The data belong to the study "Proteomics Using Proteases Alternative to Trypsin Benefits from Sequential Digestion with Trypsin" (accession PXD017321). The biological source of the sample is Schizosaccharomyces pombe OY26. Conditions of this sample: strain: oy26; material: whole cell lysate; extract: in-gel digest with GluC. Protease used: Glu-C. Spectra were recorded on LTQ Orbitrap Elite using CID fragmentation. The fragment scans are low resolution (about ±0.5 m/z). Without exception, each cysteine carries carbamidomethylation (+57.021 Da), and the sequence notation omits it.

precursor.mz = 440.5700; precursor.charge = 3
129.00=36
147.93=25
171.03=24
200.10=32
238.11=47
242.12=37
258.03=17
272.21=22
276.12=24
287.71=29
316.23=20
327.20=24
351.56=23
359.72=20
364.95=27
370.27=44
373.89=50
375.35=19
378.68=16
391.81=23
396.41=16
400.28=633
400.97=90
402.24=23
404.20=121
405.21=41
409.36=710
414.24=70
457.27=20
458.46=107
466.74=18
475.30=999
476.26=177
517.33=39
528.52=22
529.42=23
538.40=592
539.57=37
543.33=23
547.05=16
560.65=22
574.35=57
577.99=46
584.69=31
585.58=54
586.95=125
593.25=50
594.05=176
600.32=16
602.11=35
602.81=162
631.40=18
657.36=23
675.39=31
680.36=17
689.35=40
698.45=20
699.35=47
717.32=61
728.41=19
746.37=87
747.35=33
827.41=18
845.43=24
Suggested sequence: AKAVFGDGVAKQE [99%]
Modified residues: none; Elemental formula: C58H94N16O19; Share of listed intensity explained: 33%; Bonds covered: 8 of 12; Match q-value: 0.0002; Source protein: Ran-specific GTPase-activating protein 1 (sbp1, Q09717); Location: 34-46; Organism: Schizosaccharomyces pombe; Observed mass: 1318.688 Da
Assignments: 200.10 -> b2, 276.12 -> y2, 316.23 -> y6++, 370.27 -> b4, 402.24 -> y8++, 404.20 -> y3, 405.21 -> y3 M+1, 457.27 -> y4-H2O, 475.30 -> y4, 476.26 -> y4 M+1, 517.33 -> b5, 586.95 -> b12++, 631.40 -> y6, 689.35 -> b7, 746.37 -> y7 or b8, 845.43 -> b9